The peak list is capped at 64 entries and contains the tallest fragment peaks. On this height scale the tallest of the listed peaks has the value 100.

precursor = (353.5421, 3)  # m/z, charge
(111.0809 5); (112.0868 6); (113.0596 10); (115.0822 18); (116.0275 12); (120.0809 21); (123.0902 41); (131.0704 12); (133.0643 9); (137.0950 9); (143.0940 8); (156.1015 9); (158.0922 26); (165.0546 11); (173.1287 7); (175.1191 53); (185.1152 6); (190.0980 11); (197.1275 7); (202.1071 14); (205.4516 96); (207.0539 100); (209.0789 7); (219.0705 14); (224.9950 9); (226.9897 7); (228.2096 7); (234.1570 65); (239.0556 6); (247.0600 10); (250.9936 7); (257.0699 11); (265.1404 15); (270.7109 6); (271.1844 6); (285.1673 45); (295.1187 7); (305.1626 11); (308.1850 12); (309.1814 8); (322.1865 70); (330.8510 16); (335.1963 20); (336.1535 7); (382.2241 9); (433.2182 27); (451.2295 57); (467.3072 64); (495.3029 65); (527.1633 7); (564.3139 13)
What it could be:
  GARPLLEFR: near certain
Modified residues: none
Formula: C48H79N15O12
Calculated monoisotopic mass: 1057.6033 Da
Mass error: +1.1 ppm
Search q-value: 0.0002
Protein match: NADP-dependent glyceraldehyde-3-phosphate dehydrogenase (PFDSM3638_03760, A0A5C0XP32)
Location: 365-373
Precursor neutral mass: 1057.604 Da
Order not shown by the fragments: G1-R3
Labelled peaks:
(111.0809 5) unassigned; (112.0868 6) R-NH3 immonium; (113.0596 10) unassigned; (115.0822 18) unassigned; (116.0275 12) unassigned; (120.0809 21) F immonium; (123.0902 41) unassigned; (131.0704 12) unassigned; (133.0643 9) unassigned; (137.0950 9) unassigned; (143.0940 8) unassigned; (156.1015 9) unassigned; (158.0922 26) y1-NH3; (165.0546 11) unassigned; (173.1287 7) unassigned; (175.1191 53) y1; (185.1152 6) unassigned; (190.0980 11) unassigned; (197.1275 7) unassigned; (202.1071 14) unassigned; (205.4516 96) unassigned; (207.0539 100) unassigned; (209.0789 7) unassigned; (219.0705 14) unassigned; (224.9950 9) unassigned; (226.9897 7) unassigned; (228.2096 7) unassigned; (234.1570 65) unassigned; (239.0556 6) unassigned; (247.0600 10) unassigned; (250.9936 7) unassigned; (257.0699 11) unassigned; (265.1404 15) unassigned; (270.7109 6) unassigned; (271.1844 6) unassigned; (285.1673 45) b3; (295.1187 7) unassigned; (305.1626 11) y2-NH3; (308.1850 12) unassigned; (309.1814 8) unassigned; (322.1865 70) y2; (330.8510 16) unassigned; (335.1963 20) unassigned; (336.1535 7) unassigned; (382.2241 9) b4; (433.2182 27) y3-H2O; (451.2295 57) y3; (467.3072 64) a5; (495.3029 65) b5; (527.1633 7) unassigned; (564.3139 13) y4

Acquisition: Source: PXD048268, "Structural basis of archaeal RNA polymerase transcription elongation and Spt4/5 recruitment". Sample origin: Pyrococcus furiosus. The sample: strain: HisOnly; material: His-tag affinity eluate from cell lysate; genotype: plasmid expressing 6xHis-tag only; treatment: pulldown bait: His-tag only (control); time: 12 hours growth; medium: half-strength SME with yeast extract, peptone, pyruvate; setting: 95 °C, anaerobic. enzyme=trypsin. Spectrometer: Q Exactive HF.